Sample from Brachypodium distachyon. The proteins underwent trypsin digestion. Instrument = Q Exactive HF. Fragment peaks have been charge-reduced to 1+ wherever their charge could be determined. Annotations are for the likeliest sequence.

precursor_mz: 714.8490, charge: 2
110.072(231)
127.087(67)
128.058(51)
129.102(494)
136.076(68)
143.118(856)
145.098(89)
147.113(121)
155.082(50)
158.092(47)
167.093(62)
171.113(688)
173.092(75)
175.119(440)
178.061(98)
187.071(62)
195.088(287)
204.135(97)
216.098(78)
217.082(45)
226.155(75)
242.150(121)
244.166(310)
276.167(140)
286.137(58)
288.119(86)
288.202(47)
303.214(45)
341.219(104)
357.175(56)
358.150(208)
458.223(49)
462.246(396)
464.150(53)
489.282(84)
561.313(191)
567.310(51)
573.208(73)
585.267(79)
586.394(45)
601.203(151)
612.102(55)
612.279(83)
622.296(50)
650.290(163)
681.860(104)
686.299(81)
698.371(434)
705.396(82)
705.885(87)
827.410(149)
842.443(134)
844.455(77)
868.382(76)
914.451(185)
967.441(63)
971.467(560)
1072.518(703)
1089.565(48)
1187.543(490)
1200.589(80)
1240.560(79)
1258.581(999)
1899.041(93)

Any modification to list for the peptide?
No.

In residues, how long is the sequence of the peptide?
Residues: 13.

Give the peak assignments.
imm H 110.07
a2+ 143.12
y1-NH3+ 158.09
b2+ 171.11
y1+ 175.12
int. AD 187.07
int. DT 217.08
b3+ 242.15
y2+ 276.17
int. ADT 288.12
b4+ 357.18
b5+ 458.22
y3+ 462.25
y4+ 561.31
y10-H2O++ 585.27
y5+ 698.37
y6+ 827.41
b9+ 868.38
y7+ 914.45
b10+ 967.44
y8+ 971.47
y9+ 1072.52
y10+ 1187.54
y11-H2O+ 1240.56
y11+ 1258.58

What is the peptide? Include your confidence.
#1 AVADTGSEHVWTR [99%]

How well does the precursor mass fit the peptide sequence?
A theoretical m/z of 714.8469 puts the error at +2.9 ppm.

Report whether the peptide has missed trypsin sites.
It has none.

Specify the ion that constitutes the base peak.
m/z 1258.581 is identified as y11+, representing the last 11 residues (ADTGSEHVWTR), charge 1+.